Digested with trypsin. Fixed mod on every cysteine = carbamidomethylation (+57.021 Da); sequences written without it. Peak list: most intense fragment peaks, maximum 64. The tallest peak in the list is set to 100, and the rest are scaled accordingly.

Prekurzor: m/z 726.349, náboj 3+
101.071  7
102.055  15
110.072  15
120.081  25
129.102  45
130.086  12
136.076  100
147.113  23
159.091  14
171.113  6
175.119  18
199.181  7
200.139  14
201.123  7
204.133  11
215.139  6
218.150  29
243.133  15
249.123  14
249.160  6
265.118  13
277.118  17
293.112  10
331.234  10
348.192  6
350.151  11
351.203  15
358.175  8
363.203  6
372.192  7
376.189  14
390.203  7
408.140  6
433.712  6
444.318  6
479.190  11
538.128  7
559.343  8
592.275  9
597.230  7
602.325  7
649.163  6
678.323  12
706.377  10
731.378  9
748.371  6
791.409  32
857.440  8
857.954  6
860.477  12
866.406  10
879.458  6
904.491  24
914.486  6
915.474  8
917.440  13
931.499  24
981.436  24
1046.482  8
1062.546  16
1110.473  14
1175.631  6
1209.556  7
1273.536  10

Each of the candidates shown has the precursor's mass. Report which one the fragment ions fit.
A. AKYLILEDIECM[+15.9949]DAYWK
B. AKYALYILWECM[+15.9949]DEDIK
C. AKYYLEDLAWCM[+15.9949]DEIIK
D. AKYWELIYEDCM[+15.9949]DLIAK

Result: D, AKYWELIYEDCM[+15.9949]DLIAK. Matching the b and y ions to the spectrum gives 4 for A, 3 for B, 3 for C and 16 for D.

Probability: 0.99
Annotation: 102.055: imm(E), 129.102: y1-H2O, 130.086: y1-NH3, 136.076: imm(Y), 147.113: y1, 159.091: imm(W), 200.139: b2, 201.123: y2-NH3, 215.139: int EL-CO, 218.150: y2, 243.133: int EL, 265.118: int YE-CO, 293.112: int YE, 331.234: y3, 350.151: int YW, 363.203: b3, 408.140: int YED, 433.712: y7^2+, 444.318: y4, 479.190: int YWE, 538.128: int DCM[+15.9949]D, 559.343: y5, 592.275: int YWEL, 678.323: b5, 706.377: y6, 791.409: b6, 866.406: y7, 904.491: b7, 917.440: y8-CH4SO, 981.436: y8, 1046.482: y9-CH4SO, 1110.473: y9, 1273.536: y10